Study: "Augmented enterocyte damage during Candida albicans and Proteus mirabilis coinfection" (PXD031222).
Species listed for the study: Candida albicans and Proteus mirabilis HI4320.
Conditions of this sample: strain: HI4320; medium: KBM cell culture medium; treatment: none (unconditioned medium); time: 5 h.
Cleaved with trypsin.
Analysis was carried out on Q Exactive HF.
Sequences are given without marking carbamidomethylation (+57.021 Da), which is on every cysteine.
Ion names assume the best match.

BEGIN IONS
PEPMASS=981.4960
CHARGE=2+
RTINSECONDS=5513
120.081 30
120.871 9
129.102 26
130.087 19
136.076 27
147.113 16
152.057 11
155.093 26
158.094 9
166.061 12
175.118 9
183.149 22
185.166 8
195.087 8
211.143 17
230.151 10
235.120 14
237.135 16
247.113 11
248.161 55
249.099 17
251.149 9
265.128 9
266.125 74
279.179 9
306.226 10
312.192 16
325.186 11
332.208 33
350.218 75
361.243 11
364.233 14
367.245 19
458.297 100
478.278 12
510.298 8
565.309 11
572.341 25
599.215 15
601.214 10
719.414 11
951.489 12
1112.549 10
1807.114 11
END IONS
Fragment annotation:
mz,ion
147.113,y1
248.161,y2
361.243,y3
458.297,y4
572.341,y5
719.414,y6
951.489,y8
350.218,b3
478.278,b4
565.309,b5
1112.549,b10
129.102,y1-H2O
130.087,y1-NH3
230.151,y2-H2O
332.208,b3-H2O
185.166,a2
183.149,PI-CO internal
211.143,PI internal
237.135,VH internal
266.125,HQ internal
312.192,PIT internal
325.186,NPI internal
120.081,imm. F
Match: LVHQSMDTVTMFNPITK, probability 99%
Mods: none
Theoretical neutral mass: 1960.9751 Da
Share of listed intensity explained: 70%
Bonds covered: 11 of 16
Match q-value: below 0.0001
Protein match: Acetolactate synthase, catabolic (budB, B4EVP3)
Residues: 113-129
Neutral mass: 1960.977 Da
Residues whose order the peaks leave open: L1-H3, M6-V9